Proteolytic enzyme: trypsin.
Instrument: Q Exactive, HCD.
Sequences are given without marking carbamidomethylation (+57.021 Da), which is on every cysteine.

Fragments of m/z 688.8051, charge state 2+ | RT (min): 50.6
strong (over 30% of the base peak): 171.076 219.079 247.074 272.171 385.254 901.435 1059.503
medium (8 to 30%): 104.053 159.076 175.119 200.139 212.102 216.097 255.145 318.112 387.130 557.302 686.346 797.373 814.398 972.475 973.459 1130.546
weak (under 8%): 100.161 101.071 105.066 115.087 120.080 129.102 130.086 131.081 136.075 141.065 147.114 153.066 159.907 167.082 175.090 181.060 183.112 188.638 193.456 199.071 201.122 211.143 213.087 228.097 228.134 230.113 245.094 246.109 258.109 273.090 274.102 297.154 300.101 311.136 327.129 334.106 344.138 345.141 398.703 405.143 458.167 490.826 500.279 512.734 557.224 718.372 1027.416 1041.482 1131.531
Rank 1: DMASASQEGDLPR (prob. 0.99)
Chemical formula: C54H89N17O23S; Precursor error: -5.9 ppm; Intensity explained: 76%; Precursor neutral mass: 1375.596 Da; Stretches of unproven order: D1-M2
Peak identities: 175.119 y1, 272.171 y2, 385.254 y3, 500.279 y4, 557.302 y5, 686.346 y6, 814.398 y7, 901.435 y8, 972.475 y9, 1059.503 y10, 1130.546 y11, 247.074 b2, 318.112 b3, 405.143 b4, 255.145 y2-NH3, 797.373 y7-NH3, 398.703 y7-H2O²⁺, 300.101 b3-H2O, 387.130 b4-H2O, 458.167 b5-H2O, 219.079 a2, 131.081 internal AS-CO, 141.065 internal AS-H2O, 159.076 internal AS, 211.143 internal LP, 212.102 internal ASA-H2O, 216.097 internal SQ, 228.097 internal SAS-H2O, 230.113 internal ASA, 246.109 internal SAS, 258.109 internal QE, 327.129 internal SQE-H2O, 345.141 internal SQE, 101.071 imm. Q, 104.053 imm. M